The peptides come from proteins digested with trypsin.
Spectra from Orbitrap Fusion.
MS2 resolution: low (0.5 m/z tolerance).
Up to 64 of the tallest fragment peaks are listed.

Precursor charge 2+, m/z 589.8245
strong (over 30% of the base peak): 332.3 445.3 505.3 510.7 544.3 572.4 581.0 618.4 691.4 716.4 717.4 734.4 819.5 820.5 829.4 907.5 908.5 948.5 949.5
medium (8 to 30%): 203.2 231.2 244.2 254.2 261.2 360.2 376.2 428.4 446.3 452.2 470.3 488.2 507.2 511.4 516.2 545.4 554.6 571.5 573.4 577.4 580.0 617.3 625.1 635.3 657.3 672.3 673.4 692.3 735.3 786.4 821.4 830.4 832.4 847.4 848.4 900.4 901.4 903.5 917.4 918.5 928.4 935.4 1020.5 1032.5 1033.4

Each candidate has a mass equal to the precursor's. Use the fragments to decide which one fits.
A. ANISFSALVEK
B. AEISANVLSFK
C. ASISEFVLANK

C: ASISEFVLANK.

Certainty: high, 99%
Peaks accounted for: 261.2 y2, 332.3 y3, 445.3 y4, 544.3 y5, 691.4 y6, 820.5 y7, 907.5 y8, 1020.5 y9, 510.7 y9 2+, 488.2 b5, 635.3 b6, 734.4 b7, 847.4 b8, 918.5 b9, 1032.5 b10, 254.2 b3-H2O, 470.3 b5-H2O, 617.3 b6-H2O, 716.4 b7-H2O, 829.4 b8-H2O, 900.4 b9-H2O, 244.2 a3, 581.0 precursor-H2O 2+, 446.3 y4 M+1, 545.4 y5 M+1, 692.3 y6 M+1, 735.3 b7 M+1, 821.4 y7 M+1, 830.4 b8-H2O M+1, 848.4 b8 M+1, 901.4 b9-H2O M+1, 908.5 y8 M+1